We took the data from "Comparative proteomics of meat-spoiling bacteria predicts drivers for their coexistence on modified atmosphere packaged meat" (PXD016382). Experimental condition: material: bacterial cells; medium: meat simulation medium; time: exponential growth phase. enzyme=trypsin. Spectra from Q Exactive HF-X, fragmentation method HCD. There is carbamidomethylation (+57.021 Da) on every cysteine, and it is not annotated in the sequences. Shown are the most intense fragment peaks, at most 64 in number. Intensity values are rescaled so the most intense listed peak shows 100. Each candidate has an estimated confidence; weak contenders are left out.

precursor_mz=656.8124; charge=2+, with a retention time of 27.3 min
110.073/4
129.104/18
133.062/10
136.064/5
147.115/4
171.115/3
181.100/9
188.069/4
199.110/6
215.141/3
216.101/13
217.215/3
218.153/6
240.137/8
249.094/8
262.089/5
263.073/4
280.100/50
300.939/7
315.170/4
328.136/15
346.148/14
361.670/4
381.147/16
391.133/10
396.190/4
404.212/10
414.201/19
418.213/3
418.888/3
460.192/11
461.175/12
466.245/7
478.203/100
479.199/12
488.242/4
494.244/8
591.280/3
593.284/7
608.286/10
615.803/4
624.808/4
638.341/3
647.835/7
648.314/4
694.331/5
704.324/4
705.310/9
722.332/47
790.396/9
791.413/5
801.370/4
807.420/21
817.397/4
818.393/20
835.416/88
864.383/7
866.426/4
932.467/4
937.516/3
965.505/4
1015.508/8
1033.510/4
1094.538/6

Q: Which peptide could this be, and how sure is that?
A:
* IENHNNIPTM[+15.9949]N (confident, 99%)

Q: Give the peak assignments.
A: 110.07 = immonium H; 133.06 = y1; 171.12 = int PT-CO; 181.10 = int PT-H2O; 199.11 = int PT; 215.14 = a2; 216.10 = y2-CH4SO; 249.09 = int TM[+15.9949]; 262.09 = y2-H2O; 263.07 = y2-NH3; 280.10 = y2; 328.14 = int PTM[+15.9949]-H2O; 346.15 = int PTM[+15.9949]; 361.67 = b6++; 381.15 = y3; 414.20 = y4-CH4SO; 418.21 = b7++; 460.19 = y4-H2O; 461.18 = y4-NH3; 466.25 = a4; 478.20 = y4; 494.24 = b4; 591.28 = y5; 608.29 = b5; 624.81 = parent-CH4SO++; 694.33 = a6; 704.32 = b6-H2O; 705.31 = b6-NH3; 722.33 = b6; 801.37 = y7-H2O; 807.42 = a7; 817.40 = b7-H2O; 818.39 = b7-NH3; 835.42 = b7; 932.47 = b8; 1015.51 = b9-H2O; 1033.51 = b9